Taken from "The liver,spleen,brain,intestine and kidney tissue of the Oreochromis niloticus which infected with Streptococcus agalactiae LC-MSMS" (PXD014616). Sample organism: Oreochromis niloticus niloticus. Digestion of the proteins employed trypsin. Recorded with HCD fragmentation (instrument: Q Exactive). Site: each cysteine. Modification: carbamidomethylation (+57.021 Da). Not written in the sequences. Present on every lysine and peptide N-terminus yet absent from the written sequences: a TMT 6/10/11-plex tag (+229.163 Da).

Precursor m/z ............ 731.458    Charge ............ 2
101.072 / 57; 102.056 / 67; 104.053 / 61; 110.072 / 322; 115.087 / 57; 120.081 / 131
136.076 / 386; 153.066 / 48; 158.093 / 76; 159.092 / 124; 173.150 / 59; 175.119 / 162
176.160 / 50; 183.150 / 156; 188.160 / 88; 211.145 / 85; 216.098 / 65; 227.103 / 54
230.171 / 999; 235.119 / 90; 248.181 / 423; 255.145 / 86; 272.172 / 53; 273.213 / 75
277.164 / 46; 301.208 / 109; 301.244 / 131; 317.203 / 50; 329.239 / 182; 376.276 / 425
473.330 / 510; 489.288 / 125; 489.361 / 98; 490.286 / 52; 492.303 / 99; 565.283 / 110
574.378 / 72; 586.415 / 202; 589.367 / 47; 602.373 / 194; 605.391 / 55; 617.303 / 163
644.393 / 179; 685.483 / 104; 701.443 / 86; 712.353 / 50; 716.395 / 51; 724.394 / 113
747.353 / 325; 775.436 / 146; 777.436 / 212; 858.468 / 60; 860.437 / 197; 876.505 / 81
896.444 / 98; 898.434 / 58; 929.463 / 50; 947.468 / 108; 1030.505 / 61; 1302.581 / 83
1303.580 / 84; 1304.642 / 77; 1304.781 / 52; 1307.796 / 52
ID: VYLGDVPLK [near certain]
Molecular formula: C64[13C]8H118N12[15N]2O17
Monoisotopic mass: 1460.9008 Da
Cleavages seen: 7 of 8
Protein match: Ecm29 proteasome adaptor and scaffold (ECPAS, A0A669EA03)
Position in protein: 302-310
Organism: Oreochromis niloticus
Precursor neutral mass: 1460.901 Da
Stretches of unproven order: G4-D5
Matched peaks:
230.171	intact tag
376.276	y1
136.076	Imm-Y
777.436	b5
586.415	y3
329.239	b1
644.393	b4-H2O
301.244	a1
685.483	y4
492.303	b2
489.361	y2
876.505	b6
605.391	b3